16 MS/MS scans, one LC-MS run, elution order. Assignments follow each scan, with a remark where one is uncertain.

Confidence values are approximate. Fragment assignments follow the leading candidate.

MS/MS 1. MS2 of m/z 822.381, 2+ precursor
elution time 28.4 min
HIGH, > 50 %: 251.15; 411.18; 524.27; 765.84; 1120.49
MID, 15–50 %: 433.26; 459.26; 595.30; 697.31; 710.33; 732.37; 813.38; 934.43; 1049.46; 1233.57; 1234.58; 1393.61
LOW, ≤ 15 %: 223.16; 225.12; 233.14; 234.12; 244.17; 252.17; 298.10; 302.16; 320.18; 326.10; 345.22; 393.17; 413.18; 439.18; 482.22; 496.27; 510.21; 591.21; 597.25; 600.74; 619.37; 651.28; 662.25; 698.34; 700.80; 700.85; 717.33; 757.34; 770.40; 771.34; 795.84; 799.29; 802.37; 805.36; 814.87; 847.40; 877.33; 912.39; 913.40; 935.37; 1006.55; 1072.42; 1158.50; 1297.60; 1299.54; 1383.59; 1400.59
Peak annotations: 244.17 y(2); 345.22 y(3); 459.26 y(4); 732.37 y(6); 847.40 y(7); 934.43 y(8); 1049.46 y(9); 1120.49 y(10); 1393.61 y(12); 697.31 y(12)²⁺; 765.84 y(13)²⁺; 251.15 b(2); 524.27 b(4); 595.30 b(5); 710.33 b(6); 912.39 b(8); 1072.42 b(9); 1299.54 b(11); 1400.59 b(12); 700.80 b(12)²⁺; 233.14 b(2)-H2O; 1383.59 b(12)-NH3; 223.16 a(2); 496.27 a(4); 813.38 precursor-H2O²⁺; 411.18 internal HC[Propionamide]V; 482.22 internal HC[Propionamide]VA
Candidates, best first:
* IHC[Propionamide]VADSDC[Carbamidomethyl]LNTPK (leaning)
Precursor neutral mass: 1642.747 Da

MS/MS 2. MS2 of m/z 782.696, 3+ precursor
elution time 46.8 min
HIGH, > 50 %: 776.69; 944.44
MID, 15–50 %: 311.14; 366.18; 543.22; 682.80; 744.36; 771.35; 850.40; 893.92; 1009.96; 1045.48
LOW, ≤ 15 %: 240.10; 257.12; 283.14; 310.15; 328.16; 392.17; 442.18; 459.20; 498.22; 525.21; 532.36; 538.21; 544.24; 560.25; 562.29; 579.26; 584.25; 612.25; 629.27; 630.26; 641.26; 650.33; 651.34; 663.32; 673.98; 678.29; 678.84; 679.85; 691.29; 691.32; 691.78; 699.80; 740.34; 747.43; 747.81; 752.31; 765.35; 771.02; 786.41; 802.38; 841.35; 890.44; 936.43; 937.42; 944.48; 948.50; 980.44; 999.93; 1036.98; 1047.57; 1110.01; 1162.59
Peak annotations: nothing assigned
Candidates, best first: unassigned
Precursor neutral mass: 2345.066 Da

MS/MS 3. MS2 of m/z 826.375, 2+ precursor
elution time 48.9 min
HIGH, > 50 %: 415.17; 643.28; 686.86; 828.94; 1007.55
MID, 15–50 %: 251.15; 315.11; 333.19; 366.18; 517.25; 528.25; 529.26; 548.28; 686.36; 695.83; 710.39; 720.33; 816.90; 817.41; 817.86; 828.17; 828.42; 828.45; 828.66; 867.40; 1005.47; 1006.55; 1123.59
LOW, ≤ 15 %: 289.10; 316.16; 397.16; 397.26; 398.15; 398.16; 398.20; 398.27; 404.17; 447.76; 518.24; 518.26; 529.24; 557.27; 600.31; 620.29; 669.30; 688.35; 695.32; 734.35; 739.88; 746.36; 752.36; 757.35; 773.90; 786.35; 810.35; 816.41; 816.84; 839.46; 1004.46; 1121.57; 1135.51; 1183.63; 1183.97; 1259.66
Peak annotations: 333.19 y(2); 548.28 y(4); 720.33 y(6); 867.40 y(7); 1004.46 y(8); 1135.51 y(9); 695.83 y(12)²⁺; 746.36 y(13)²⁺; 404.17 b(4); 517.25 b(5); 315.11 b(3)-H2O; 817.86 precursor-NH3²⁺
Candidates, best first:
* C[Carbamidomethyl]TAAIMHFGN[Deamidated]SQWK (fairly confident)
Bonds covered: 9 of 13 | Precursor neutral mass: 1650.735 Da

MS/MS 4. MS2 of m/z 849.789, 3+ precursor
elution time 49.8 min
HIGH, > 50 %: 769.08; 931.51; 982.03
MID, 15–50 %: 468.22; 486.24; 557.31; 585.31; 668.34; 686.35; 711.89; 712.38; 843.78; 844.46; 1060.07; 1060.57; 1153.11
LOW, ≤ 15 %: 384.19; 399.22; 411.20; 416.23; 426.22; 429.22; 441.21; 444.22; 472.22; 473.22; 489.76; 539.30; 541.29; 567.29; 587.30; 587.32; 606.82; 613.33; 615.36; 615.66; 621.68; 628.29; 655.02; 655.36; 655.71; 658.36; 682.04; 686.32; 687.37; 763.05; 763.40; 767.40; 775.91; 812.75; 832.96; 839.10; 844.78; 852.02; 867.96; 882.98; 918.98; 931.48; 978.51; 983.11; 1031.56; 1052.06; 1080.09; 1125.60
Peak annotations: nothing assigned
Candidates, best first: no reliable match
Precursor neutral mass: 2546.345 Da

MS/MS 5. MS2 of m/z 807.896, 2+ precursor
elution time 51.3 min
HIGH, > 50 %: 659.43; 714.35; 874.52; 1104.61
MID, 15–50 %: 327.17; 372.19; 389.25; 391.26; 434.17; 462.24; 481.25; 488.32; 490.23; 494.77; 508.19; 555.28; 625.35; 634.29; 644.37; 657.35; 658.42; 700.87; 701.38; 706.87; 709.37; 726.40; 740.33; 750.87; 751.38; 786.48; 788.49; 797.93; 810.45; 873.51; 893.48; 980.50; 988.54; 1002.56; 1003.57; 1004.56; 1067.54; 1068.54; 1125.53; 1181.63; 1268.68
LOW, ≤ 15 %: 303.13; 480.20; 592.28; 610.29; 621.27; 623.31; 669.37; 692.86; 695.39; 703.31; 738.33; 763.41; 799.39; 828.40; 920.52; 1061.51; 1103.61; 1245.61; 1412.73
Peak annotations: 893.48 y(8); 980.50 y(9); 1067.54 y(10); 303.13 b(3); 434.17 b(4); 634.29 b(6); 703.31 b(7)-H2O; 1068.54 y(10) iso1
Candidates, best first:
* STNMLSSSSPQLSFK at M+1 (leaning)
Precursor neutral mass: 1613.777 Da (M+1 peak)

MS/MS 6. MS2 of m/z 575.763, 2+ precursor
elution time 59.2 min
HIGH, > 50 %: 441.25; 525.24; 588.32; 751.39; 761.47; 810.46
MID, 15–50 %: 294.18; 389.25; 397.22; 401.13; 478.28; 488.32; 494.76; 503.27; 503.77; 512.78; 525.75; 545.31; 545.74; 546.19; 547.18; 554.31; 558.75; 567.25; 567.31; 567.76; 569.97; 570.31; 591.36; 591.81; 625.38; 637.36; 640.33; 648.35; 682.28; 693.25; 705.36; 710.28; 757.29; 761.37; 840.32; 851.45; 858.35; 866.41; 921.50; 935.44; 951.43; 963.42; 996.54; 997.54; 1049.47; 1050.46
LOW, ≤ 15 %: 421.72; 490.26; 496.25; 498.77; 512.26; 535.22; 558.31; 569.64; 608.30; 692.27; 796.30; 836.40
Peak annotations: 294.18 y(2); 441.25 y(3); 588.32 y(4); 751.39 y(5); 866.41 y(6); 935.44 y(7); 1049.47 y(8); 525.24 y(8)²⁺; 710.28 b(6); 570.31 y(4)-H2O; 546.19 b(5)-NH3; 692.27 b(6)-H2O; 693.25 b(6)-NH3; 840.32 b(7)-NH3; 682.28 a(6); 567.25 precursor-NH3²⁺; 567.76 precursor-NH3²⁺ iso1
Candidates, best first:
* TNS[Dehydrated]DYFFFK (leaning)
* T[Dehydrated]NSDYFFFK (doubtful)
Precursor neutral mass: 1149.511 Da

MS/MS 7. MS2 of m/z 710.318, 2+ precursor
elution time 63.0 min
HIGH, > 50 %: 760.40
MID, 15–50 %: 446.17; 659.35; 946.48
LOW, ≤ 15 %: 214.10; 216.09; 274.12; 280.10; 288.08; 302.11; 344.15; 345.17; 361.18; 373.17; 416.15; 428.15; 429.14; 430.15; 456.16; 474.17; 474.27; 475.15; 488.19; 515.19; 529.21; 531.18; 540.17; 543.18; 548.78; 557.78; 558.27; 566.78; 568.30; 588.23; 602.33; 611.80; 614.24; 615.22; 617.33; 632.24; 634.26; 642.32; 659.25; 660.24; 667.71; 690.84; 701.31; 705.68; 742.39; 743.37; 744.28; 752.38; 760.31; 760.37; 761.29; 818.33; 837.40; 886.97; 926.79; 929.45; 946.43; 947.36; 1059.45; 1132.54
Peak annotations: nothing assigned
Candidates, best first: no peptide assigned
Precursor neutral mass: 1418.621 Da

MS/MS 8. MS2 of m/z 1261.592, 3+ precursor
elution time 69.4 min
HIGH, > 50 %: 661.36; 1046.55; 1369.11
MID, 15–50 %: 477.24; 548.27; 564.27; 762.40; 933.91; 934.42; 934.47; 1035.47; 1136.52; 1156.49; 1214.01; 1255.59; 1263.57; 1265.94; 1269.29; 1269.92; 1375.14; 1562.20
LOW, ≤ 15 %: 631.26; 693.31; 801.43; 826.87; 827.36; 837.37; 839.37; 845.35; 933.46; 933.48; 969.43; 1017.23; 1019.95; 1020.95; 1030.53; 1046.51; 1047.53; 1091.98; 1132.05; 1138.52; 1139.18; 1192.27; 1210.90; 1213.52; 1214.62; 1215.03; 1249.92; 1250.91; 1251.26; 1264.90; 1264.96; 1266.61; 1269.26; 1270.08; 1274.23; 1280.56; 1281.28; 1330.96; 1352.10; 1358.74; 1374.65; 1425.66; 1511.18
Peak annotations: 477.24 y(5); 564.27 y(6); 693.31 y(7); 837.37 y(9); 1263.57 y(27)²⁺; 1369.11 y(29)²⁺; 1425.66 y(30)²⁺; 1511.18 y(32)²⁺; 548.27 b(5); 661.36 b(6); 762.40 b(7); 933.46 b(9); 1046.55 b(10); 801.43 b(8)-H2O; 1255.59 precursor-H2O³⁺
Candidates, best first:
* AAEYLITGNIPNISEPSAANPEGGSGQTPSGSESSTGGR + a sodium ion in place of a proton (+21.982 Da) (site open) (tentative)
Precursor neutral mass: 3781.754 Da

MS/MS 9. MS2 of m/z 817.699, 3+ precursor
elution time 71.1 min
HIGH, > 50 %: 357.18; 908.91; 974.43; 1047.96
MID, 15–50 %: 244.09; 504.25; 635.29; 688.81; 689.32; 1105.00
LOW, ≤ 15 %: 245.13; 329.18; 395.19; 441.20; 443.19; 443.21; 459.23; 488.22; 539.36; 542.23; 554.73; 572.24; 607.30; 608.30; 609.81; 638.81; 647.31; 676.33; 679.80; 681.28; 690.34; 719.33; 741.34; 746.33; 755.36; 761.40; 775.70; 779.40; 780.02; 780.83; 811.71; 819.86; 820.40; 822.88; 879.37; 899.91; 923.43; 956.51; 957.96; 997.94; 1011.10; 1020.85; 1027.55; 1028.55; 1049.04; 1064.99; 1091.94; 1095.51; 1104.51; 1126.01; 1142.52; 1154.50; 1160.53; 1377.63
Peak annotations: 681.28 y(5); 1142.52 y(9); 688.81 y(11)²⁺; 746.33 y(12)²⁺; 908.91 y(15)²⁺; 974.43 y(16)²⁺; 1047.96 y(17)²⁺; 1104.51 y(18)²⁺; 244.09 b(2); 357.18 b(3); 504.25 b(4); 635.29 b(5); 899.91 y(15)-H2O²⁺; 1095.51 y(18)-H2O²⁺; 1160.53 y(19)-NH3²⁺; 329.18 a(3); 811.71 precursor-H2O³⁺; 441.20 internal PIDD
Candidates, best first:
* NEIFMPIDDPHGYIQC[Carbamidomethyl]AM[Oxidation]NR[Methyl] (tentative)
Precursor neutral mass: 2450.075 Da

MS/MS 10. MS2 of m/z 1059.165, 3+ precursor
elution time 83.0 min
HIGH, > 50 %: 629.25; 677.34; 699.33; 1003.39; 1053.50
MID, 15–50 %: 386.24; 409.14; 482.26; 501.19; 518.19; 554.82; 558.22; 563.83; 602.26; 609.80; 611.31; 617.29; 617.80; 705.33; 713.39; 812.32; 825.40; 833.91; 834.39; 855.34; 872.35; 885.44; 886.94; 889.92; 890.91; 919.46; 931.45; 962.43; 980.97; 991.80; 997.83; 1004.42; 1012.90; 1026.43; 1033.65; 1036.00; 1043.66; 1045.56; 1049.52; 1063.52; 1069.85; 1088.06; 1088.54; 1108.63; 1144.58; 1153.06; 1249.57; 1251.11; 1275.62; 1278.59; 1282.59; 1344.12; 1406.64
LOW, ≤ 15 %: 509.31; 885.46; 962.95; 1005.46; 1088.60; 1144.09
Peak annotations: nothing assigned
Candidates, best first: unidentified
Precursor neutral mass: 3174.473 Da

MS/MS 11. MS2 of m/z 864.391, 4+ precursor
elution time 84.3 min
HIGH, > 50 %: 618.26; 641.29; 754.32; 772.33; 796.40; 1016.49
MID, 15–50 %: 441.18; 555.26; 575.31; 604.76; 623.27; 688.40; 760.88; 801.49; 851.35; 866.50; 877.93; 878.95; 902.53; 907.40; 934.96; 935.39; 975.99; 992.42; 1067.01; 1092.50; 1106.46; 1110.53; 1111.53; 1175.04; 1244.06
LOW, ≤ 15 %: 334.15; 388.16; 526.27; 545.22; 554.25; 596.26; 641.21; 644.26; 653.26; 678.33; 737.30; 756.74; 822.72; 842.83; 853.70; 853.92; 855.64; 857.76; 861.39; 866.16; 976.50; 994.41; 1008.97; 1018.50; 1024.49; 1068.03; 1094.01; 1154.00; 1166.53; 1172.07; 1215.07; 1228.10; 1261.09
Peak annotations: nothing assigned
Candidates, best first: unidentified
Precursor neutral mass: 3453.535 Da

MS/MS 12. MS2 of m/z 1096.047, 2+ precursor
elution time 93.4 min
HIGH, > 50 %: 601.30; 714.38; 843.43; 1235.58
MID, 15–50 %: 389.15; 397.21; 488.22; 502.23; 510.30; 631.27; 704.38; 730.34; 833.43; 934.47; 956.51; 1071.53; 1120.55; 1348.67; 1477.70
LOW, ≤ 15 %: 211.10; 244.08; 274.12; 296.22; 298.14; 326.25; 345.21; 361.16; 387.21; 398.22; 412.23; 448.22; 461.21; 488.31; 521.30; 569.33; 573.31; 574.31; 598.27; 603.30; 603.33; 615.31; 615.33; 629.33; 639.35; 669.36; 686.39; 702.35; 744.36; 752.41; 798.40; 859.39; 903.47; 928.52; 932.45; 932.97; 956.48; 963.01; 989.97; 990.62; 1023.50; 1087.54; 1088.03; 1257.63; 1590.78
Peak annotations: nothing assigned
Candidates, best first: unassigned
Precursor neutral mass: 2190.079 Da

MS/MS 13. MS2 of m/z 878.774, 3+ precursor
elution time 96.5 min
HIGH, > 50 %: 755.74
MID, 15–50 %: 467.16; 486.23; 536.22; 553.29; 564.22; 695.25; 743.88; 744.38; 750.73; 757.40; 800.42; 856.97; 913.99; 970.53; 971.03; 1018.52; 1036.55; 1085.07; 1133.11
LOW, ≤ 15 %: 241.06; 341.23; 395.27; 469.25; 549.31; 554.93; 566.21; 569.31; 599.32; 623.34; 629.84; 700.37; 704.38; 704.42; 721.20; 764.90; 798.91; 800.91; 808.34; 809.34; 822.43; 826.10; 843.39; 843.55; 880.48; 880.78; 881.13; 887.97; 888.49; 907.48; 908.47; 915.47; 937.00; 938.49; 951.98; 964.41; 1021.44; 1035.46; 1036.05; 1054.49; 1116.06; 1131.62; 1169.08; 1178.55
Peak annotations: 907.48 y(8); 700.37 y(13)²⁺; 743.88 y(14)²⁺; 800.42 y(15)²⁺; 856.97 y(16)²⁺; 913.99 y(17)²⁺; 970.53 y(18)²⁺; 1036.05 y(19)²⁺; 1133.11 y(21)²⁺; 755.74 y(21)³⁺; 241.06 b(2); 467.16 b(4); 564.22 b(5); 695.25 b(6); 808.34 b(7); 1035.46 b(9); 536.22 a(5); 553.29 internal PPMLN; 971.03 y(18)²⁺ iso1; 1036.55 y(19)²⁺ iso1
Candidates, best first:
* C[Pyro-carbamidomethyl]PEPPMLNLISIGGQHQGVFGFPR (tentative)
Precursor neutral mass: 2633.300 Da

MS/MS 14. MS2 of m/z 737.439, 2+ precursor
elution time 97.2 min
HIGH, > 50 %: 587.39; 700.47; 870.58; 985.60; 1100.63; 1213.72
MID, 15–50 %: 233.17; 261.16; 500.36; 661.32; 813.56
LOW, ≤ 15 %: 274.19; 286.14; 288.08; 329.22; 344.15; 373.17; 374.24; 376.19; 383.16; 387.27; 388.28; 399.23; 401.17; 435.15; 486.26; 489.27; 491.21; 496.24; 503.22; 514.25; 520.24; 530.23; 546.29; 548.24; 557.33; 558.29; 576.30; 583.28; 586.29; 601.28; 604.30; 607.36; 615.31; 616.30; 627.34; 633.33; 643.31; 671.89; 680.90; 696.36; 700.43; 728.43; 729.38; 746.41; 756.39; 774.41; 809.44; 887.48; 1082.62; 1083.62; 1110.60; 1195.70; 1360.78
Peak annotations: nothing assigned
Candidates, best first: unassigned
Precursor neutral mass: 1472.863 Da

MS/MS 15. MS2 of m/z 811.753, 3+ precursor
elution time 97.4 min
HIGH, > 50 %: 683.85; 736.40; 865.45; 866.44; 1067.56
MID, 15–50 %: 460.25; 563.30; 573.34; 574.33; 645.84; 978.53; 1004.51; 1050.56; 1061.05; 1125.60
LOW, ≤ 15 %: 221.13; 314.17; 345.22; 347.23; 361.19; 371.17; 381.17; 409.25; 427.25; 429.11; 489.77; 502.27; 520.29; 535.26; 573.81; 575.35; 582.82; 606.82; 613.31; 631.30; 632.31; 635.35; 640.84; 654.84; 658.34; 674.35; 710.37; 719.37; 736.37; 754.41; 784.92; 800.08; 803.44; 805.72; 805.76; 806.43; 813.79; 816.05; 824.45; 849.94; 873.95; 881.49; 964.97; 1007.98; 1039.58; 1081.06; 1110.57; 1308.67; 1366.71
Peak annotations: nothing assigned
Candidates, best first: none found
Precursor neutral mass: 2432.237 Da

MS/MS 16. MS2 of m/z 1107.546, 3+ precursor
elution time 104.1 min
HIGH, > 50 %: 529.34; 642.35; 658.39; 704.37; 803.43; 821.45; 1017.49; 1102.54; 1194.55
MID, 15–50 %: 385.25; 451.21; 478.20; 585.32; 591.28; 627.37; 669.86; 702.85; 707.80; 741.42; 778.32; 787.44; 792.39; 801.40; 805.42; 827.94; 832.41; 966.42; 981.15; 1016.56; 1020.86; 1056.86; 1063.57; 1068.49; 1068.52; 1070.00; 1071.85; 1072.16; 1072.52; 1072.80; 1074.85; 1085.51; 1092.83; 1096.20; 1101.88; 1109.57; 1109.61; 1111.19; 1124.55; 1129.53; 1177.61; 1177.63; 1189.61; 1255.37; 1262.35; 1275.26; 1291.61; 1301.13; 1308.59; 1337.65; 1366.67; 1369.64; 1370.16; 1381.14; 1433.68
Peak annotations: nothing assigned
Candidates, best first: no reliable match
Precursor neutral mass: 3319.616 Da

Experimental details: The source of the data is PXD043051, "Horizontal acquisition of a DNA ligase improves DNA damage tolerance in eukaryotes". The sample is from Adineta vaga. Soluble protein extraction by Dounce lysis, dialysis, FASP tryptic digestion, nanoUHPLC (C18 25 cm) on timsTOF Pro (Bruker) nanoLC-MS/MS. Sample details: material: whole animal soluble protein extract. Proteolysis was carried out with trypsin. Mass spectrometer used: timsTOF Pro.